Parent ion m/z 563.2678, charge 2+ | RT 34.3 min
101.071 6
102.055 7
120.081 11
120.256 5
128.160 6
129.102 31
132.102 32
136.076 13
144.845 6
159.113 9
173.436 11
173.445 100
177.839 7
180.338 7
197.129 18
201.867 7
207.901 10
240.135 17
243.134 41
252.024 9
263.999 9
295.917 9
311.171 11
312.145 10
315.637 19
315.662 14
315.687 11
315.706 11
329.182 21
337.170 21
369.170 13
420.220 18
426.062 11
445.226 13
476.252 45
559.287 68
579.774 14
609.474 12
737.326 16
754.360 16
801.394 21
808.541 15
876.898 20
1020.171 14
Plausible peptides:
1. KEAFM[+15.9949]NQEI (99%)
Modified residues: oxidation on M5
Chemical formula: C48H76N12O17S
Calculated monoisotopic mass: 1124.5172 Da
Share of listed intensity explained: 40%
Backbone bonds with an ion: 5 of 8
From protein: Rho-related BTB domain-containing protein 1 (RHOBTB1, O94844)
Measured neutral mass: 1124.521 Da
Residues whose order the peaks leave open: K1-A3, Q7-E8
Peak labels:
101.071	Q immonium
102.055	E immonium
120.081	F immonium
132.102	y1
240.135	b2-H2O
243.134	y2-H2O
311.171	b3-H2O
312.145	b5++
329.182	b3
369.170	b6++
476.252	b4
559.287	b5-CH4SO
737.326	b6
801.394	b7-CH4SO

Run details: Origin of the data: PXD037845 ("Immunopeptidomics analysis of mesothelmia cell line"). The sample derives from Homo sapiens. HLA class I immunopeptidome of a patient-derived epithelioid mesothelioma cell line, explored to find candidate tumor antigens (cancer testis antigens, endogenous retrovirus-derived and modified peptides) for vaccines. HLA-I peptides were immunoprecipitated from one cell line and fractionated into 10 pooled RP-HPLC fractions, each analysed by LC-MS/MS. Enzyme field: none; sample not digested. MS/MS acquired on Orbitrap Fusion.